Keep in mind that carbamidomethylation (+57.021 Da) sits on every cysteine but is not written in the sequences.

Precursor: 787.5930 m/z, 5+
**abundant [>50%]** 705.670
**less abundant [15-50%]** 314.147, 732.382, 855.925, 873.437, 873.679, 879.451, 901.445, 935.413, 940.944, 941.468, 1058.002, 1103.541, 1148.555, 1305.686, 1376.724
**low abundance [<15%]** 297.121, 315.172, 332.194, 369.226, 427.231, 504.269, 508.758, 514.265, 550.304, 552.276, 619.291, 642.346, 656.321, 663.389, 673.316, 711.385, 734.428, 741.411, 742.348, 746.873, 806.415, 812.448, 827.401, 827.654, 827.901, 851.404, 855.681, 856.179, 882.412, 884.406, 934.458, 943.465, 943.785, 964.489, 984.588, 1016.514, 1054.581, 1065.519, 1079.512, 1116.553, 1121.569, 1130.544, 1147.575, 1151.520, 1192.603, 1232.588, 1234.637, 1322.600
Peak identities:
504.269: y4
619.291: y5 +D
732.382: y6 +L
879.451: y7 +F
1016.514: y8 +H
508.758: y8^2
1103.541: y9 +S
552.276: y9^2
1232.588: y10 +E
746.873: y12^2 +FL
884.406: y14^2 +CD
940.944: y15^2 +L
673.316: y16^3 +H
1058.002: y17^2 +P
705.670: y17^3
1322.600: y23^2
315.172: b3 +SLN
514.265: b5 +QA
314.147: int NQA
427.231: int LNQA
Interpretation: SLNQALLDLHALGSAQADPHLCDFLESHFLDEEVK at M+1 - probable
Chemical formula: C173H266N46O57S
Monoisotopic mass: 3931.9051 Da
Share of listed intensity explained: 42%
Bonds covered: 15 of 34
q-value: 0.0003
Protein: Ferritin light chain (FTL, P02791)
Residues: 106-140
Organism: Equus caballus
Observed mass: 3932.929 Da (M+1 peak)
Order not fixed by the main ion series: S1-N3, Q4-A5, L6-L12, G13-D18, C22-D23, F24-L25, E32-K35

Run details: Source species: Equus caballus. The peptides result from digestion with trypsin. Instrument: Q Exactive HF (fragmentation by HCD).